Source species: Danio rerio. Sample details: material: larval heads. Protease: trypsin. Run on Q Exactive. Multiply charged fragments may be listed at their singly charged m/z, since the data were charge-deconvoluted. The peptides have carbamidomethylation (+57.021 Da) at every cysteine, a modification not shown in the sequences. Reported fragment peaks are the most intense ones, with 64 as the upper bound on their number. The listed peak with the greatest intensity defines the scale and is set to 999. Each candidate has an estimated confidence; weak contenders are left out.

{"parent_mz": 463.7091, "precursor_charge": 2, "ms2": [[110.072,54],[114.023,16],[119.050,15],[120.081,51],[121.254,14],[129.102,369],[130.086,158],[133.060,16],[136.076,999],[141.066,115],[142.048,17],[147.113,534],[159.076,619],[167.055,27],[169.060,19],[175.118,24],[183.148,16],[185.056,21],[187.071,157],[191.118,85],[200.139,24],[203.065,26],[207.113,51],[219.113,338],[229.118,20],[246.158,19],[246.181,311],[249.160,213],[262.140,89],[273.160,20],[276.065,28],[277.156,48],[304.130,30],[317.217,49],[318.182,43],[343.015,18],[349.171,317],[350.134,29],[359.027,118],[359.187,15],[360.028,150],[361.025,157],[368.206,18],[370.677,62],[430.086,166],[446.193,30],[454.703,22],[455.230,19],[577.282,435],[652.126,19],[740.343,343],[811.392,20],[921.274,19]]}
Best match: DAYIDSDK
Posterior probability: 0.99
Other candidates: none
PTMs: none
Elemental formula: C39H59N9O17
Monoisotopic mass: 925.4029 Da
Backbone bonds with an ion: 5 of 7
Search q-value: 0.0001
Protein match: Dolichyl-diphosphooligosaccharide--protein glycosyltransferase subunit 1 (rpn1, Q8AYB9)
Protein positions: 571-578
Residues whose order the peaks leave open: D1-A2, I4-D5
Peaks accounted for: {"y1-H2O": 129.102, "y1-NH3": 130.086, "Imm-Y": 136.076, "y1": 147.113, "a2": 159.076, "b2-H2O": 169.060, "DS-H2O internal": 185.056, "b2": 187.071, "DS internal": 203.065, "ID internal": 229.118, "YI-CO internal": 249.160, "y2": 262.140, "YI internal": 277.156, "y3": 349.171, "b3": 350.134, "y6 2+": 370.677, "parent-H2O 2+": 454.703, "y5": 577.282, "y6": 740.343}